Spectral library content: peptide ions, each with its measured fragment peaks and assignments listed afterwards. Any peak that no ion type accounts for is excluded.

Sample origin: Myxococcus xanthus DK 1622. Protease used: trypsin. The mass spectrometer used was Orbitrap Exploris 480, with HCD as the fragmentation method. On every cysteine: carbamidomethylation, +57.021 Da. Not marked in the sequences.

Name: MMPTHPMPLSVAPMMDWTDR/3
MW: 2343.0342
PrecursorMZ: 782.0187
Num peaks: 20
263.090 77 b2
526.220 487 y8++
553.256 89 b10-H2O++
561.747 115 y9++
562.255 125 b10++
577.276 136 y4
602.788 70 b11-H2O++
611.787 52 b11++
692.306 110 y5
823.339 248 y6
826.354 133 b7
954.380 151 y7
1036.479 48 b9
1041.499 85 y18++
1051.430 999 y8
1105.498 198 b10-H2O
1122.467 217 y9
1221.559 83 y10
1222.592 91 b11
1293.621 214 b12
Certainty: confident, 99%

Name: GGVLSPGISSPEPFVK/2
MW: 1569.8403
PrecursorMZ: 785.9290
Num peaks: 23
268.167 36 int PGI
299.208 57 a4
327.204 98 b4
355.200 43 int LSPG
386.240 115 a5
396.221 59 b5-H2O
414.236 165 b5
442.231 24 int PGISS
490.303 137 y4
579.316 357 y11++
622.829 92 y12++
681.399 35 b8
716.399 148 y6
768.436 65 b9
777.426 30 precursor-NH3++
803.433 90 y7
890.464 261 y8
1003.560 50 y9
1060.567 113 y10
1139.612 26 y11-H2O
1157.622 999 y11
1244.654 327 y12
1357.743 33 y13
Certainty: confident, 99%